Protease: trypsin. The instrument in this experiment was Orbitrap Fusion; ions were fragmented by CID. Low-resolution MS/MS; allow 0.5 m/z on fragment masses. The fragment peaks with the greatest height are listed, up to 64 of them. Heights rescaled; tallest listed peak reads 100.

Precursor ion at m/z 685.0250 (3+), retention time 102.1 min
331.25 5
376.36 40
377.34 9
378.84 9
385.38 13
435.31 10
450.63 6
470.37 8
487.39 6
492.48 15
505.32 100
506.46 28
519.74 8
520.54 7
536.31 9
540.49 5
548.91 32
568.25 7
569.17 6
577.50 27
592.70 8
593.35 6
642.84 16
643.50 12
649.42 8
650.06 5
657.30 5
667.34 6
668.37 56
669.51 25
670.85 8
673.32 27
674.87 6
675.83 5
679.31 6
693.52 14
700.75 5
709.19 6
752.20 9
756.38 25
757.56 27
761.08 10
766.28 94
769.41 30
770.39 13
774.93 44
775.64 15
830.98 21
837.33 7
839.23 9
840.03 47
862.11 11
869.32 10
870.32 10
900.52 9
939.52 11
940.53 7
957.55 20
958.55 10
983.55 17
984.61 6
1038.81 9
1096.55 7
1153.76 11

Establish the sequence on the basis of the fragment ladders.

Precursor record: m/z 685.0250 | charge 3+ | neutral mass 2052.053 Da.

Here is the y series, read from the C-terminus and starting from water plus a proton (19.018):
y1 376.36: +357.34 = K(+229.16)
y2 505.32: +128.96 = E
y3 668.37: +163.05 = Y
y4 769.41: +101.04 = T
y5 900.52: +131.11 = M
y6 957.55: +57.03 = G
From: last y ion; to: whole peptide (MH+); difference: 1095.51 = residues left unassigned

b series | from N-terminus | start H+ (1.007):
b ion 657.30: +656.29 = residues left unassigned
b ion 756.38: +99.08 = V
b ion 869.32: +112.94 = L/I
b ion 983.55: +114.23 = N
b ion 1096.55: +113.00 = L/I
b ion 1153.76: +57.21 = G

That gives (656.29 Da)VLNLGMTYEK[TMT6plex]; these steps do not settle the rest. L is written for L/I.

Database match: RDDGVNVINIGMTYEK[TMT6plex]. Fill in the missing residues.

656.29: RDDGVN, 656.288 by calculation
Peptide mass: 2052.051 Da (calculated).

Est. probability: 0.99
Fragment ions: 376.36 y1, 505.32 y2, 668.37 y3, 769.41 y4, 385.38 y4++, 900.52 y5, 957.55 y6, 592.70 y8++, 649.42 y9++, 657.30 b6, 756.38 b7, 378.84 b7++, 869.32 b8, 435.31 b8++, 983.55 b9, 492.48 b9++, 1096.55 b10, 548.91 b10++, 1153.76 b11, 577.50 b11++, 642.84 b12++, 693.52 b13++, 774.93 b14++, 487.39 y2-H2O, 939.52 y6-H2O, 377.34 y1 isotope, 506.46 y2 isotope, 669.51 y3 isotope, 770.39 y4 isotope, 958.55 y6 isotope, 984.61 b9 isotope